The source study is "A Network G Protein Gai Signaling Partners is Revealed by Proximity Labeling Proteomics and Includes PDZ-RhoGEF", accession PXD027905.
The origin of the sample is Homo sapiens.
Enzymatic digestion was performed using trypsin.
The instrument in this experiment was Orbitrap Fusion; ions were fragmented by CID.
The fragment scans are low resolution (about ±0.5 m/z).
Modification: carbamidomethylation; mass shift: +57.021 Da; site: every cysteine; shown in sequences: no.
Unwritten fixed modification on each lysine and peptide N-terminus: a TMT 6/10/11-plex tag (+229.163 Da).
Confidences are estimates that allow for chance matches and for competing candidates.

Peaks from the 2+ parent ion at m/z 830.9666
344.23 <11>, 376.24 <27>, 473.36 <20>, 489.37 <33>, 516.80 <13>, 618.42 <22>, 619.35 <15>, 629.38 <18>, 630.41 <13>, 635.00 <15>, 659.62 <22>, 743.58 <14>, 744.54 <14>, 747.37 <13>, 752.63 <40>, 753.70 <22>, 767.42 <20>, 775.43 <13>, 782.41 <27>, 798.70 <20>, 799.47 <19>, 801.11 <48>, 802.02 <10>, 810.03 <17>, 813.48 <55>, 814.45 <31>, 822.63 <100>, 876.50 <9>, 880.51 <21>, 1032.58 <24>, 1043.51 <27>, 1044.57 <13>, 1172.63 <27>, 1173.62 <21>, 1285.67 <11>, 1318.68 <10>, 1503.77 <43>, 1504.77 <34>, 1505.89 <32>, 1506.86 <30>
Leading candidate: AAQEREEELK, firm
Modified residues: only the fixed ones | Formula: C65[13C]8H123N17[15N]2O24 | Monoisotopic mass: 1659.9197 Da | Explained intensity: 30% | Backbone bonds with an ion: 6 of 9 | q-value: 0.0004 | Protein match: PALM2-AKAP2 fusion protein (PALM2AKAP2, Q9Y2D5) | Organism: Homo sapiens | Precursor neutral mass: 1659.919 Da | Order not shown by the fragments: A1-E4
Fragment assignments:
mz,ion
489.37,y2
376.24,y1
1172.63,b8
1043.51,b7
1032.58,y6
618.42,y3
1173.62,b8 iso1
767.42,b5-H2O
629.38,b4
516.80,y6++
1044.57,b7 iso1
747.37,y4
344.23,a2
1285.67,b9
876.50,y5